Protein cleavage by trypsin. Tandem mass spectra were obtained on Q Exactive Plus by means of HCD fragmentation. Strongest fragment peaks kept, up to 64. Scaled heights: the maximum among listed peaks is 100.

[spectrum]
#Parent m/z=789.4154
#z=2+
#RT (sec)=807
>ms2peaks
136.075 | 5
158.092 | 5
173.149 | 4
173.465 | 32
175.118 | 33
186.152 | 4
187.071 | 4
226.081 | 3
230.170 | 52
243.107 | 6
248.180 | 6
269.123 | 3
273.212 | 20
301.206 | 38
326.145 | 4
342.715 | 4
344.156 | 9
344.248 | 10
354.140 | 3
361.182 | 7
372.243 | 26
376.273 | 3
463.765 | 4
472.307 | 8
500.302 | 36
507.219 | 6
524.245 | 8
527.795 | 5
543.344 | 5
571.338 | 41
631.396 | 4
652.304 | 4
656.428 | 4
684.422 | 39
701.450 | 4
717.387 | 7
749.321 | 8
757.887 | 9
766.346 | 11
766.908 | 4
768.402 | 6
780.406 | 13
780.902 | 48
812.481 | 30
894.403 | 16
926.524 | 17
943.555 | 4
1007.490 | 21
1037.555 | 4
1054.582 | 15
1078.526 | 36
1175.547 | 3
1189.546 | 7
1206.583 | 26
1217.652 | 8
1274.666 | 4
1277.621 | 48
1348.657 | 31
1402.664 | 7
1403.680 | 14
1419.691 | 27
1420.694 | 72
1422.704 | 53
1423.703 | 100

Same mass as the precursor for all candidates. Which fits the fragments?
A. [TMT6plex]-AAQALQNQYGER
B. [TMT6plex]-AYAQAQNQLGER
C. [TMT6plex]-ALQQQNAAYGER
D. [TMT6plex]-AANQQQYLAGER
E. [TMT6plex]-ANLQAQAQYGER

A

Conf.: 0.99
Marked peaks: y1 (175.12), y3 (361.18), y4 (524.25), y5 (652.30), y6 (766.35), y7 (894.40), y8 (1007.49), y9 (1078.53), y10 (1206.58), y11 (1277.62), b1 (301.21), b2 (372.24), b3 (500.30), b4 (571.34), b5 (684.42), b6 (812.48), b7 (926.52), b8 (1054.58), b9 (1217.65), b10 (1274.67), y1-NH3 (158.09), y3-NH3 (344.16), y4-NH3 (507.22), y6-NH3 (749.32), b8-NH3 (1037.56), a1 (273.21), a2 (344.25), a3 (472.31), a4 (543.34), a5 (656.43), parent-H2O^2 (780.41), parent-NH3^2 (780.90), int. GE (187.07), int. QN (243.11), immonium Y (136.08), tag ion (230.17)